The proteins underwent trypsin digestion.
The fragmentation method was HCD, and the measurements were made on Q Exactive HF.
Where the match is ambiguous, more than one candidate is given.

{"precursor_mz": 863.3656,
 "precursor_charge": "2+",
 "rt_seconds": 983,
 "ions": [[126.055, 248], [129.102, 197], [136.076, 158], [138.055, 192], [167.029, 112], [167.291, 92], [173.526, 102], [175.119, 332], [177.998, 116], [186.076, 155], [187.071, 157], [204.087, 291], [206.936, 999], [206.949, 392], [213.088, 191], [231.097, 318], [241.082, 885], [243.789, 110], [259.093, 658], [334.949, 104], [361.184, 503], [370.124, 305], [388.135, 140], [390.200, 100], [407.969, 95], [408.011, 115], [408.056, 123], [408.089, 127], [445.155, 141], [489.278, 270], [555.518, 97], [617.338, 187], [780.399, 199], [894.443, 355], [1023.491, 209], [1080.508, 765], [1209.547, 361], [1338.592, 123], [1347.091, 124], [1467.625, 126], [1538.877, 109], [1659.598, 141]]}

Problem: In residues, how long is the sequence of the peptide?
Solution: The peptide has 14 residues.

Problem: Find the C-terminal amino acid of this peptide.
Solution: R (arginine).

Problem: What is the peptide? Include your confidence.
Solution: {"EEEEEGENYQKGER": "99%"}

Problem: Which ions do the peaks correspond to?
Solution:
- 136.076: immonium Y
- 175.119: y1
- 187.071: int EG
- 231.097: a2
- 241.082: b2-18
- 259.093: b2
- 361.184: y3
- 370.124: b3-18
- 388.135: b3
- 445.155: int EEEG
- 489.278: y4
- 617.338: y5
- 780.399: y6
- 894.443: y7
- 1023.491: y8
- 1080.508: y9
- 1209.547: y10
- 1338.592: y11
- 1467.625: y12

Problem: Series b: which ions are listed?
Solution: b2 and b3.